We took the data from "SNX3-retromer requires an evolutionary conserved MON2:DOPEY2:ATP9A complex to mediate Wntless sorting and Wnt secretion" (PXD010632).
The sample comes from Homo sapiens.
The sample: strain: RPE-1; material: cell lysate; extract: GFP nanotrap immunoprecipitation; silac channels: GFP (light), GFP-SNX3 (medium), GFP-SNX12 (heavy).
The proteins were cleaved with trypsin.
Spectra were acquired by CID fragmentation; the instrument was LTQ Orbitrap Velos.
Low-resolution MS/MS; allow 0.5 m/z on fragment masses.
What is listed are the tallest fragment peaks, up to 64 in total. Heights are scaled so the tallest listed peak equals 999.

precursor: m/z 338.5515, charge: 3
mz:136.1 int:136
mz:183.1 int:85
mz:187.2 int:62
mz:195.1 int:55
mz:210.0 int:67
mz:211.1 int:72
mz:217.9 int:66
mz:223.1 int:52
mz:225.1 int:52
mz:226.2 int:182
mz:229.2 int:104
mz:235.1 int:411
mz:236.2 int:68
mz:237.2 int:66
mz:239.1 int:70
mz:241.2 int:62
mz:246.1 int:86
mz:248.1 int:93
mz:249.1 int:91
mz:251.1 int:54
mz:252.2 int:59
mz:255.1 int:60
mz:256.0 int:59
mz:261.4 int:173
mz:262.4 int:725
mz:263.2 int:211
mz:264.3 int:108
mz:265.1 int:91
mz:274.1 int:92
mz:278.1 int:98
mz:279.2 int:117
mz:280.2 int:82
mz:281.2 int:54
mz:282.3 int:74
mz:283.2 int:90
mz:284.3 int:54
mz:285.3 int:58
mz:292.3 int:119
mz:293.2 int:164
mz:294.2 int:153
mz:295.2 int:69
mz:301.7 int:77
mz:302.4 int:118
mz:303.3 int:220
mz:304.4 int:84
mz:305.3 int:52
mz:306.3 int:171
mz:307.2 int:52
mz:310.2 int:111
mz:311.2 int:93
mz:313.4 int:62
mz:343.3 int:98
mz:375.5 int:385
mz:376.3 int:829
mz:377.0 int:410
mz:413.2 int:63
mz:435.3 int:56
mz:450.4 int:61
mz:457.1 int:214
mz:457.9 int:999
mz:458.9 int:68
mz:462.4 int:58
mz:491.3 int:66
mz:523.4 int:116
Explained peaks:
ion	m/z
y2 +K(+4.03)R(+6.02)	313.4
y4 +PL	523.4
y4++	262.4
y7++ +YID	457.9
b4	491.3
a2	235.1
b3 or y6++	376.3
imm Y	136.1
Peptide: VYIDPLK(+4.03)R(+6.02) (probable)
PTMs: a SILAC label on K7 and a heavy SILAC label on R8
Error: +1.2 ppm
Bonds covered: 3 of 7
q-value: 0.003
Stretches of unproven order: Y2-D4, P5-L6, K7-R8